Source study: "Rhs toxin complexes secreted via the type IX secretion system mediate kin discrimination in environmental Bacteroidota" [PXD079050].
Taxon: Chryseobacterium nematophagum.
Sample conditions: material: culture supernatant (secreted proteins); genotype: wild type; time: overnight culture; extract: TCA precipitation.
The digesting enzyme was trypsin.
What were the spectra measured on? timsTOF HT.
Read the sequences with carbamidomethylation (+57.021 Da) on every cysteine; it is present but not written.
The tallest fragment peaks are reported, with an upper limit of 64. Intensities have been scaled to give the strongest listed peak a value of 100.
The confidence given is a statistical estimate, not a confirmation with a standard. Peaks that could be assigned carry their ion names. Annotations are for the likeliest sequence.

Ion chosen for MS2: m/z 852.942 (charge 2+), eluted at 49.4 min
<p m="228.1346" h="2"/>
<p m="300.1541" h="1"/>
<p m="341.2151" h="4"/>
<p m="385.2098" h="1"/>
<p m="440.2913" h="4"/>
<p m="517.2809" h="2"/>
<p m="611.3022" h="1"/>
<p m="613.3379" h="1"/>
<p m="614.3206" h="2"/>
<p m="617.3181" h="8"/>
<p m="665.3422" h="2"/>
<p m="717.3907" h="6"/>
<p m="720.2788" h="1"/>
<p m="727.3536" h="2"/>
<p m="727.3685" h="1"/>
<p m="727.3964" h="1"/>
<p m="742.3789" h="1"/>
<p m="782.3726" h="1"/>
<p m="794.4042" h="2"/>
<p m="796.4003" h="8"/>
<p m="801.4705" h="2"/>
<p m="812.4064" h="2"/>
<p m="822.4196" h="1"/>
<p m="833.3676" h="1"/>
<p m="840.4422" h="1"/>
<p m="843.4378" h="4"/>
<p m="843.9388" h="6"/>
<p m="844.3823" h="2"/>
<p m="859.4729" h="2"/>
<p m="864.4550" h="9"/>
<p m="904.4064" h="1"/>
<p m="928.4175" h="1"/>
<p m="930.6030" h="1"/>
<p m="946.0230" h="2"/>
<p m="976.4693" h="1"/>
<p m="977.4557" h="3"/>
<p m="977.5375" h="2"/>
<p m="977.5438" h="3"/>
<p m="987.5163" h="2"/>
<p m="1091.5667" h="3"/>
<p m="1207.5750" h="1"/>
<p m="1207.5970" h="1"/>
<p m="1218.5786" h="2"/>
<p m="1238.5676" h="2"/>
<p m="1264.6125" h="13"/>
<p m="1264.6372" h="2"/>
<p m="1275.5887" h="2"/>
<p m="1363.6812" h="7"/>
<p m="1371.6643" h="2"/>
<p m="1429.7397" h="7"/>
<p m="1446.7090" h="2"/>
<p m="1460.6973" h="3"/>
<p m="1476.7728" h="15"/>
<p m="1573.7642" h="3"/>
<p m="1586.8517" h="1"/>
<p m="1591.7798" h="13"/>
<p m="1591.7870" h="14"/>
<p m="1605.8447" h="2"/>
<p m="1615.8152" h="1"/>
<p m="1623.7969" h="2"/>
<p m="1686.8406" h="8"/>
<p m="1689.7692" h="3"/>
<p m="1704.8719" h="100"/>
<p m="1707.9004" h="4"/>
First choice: unknown
Neutral mass: 1703.869 Da